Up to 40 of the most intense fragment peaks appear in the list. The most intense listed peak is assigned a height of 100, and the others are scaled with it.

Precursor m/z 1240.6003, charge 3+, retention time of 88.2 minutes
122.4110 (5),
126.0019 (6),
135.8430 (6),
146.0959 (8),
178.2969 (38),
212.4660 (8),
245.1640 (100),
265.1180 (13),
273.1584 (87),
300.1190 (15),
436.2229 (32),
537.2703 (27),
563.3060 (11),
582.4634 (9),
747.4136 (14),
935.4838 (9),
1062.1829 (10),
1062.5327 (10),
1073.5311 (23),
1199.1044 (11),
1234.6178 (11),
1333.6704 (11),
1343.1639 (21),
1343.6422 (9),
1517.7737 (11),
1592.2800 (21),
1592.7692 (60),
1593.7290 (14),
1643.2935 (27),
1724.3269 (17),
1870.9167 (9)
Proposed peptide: [Delta:H(2)C(2)]-FVYTPSDSLSEAAGNAITGASHAIM[Oxidation]IGGPDAISETVK - possible
Interpreted peaks:
m/z 146.0959: a1
m/z 245.1640: a2
m/z 265.1180: int YT
m/z 273.1584: b2
m/z 300.1190: int PSD
m/z 436.2229: b3
m/z 537.2703: b4
m/z 563.3060: y5
m/z 747.4136: y7
m/z 935.4838: y19^2
m/z 1073.5311: y11
m/z 1199.1044: y25^2
m/z 1234.6178: y26^2
m/z 1333.6704: y13
m/z 1343.6422: b27-H2O^2
m/z 1517.7737: y15
m/z 1592.2800: y33^2
m/z 1592.7692: y33^2 13C
m/z 1724.3269: y35^2

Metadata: Sample origin: Methanococcus maripaludis. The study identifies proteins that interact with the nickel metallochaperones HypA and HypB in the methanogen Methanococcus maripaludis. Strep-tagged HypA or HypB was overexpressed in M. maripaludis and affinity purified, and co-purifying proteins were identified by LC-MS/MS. The proteins were cleaved with trypsin. Acquired on Orbitrap Fusion Lumos.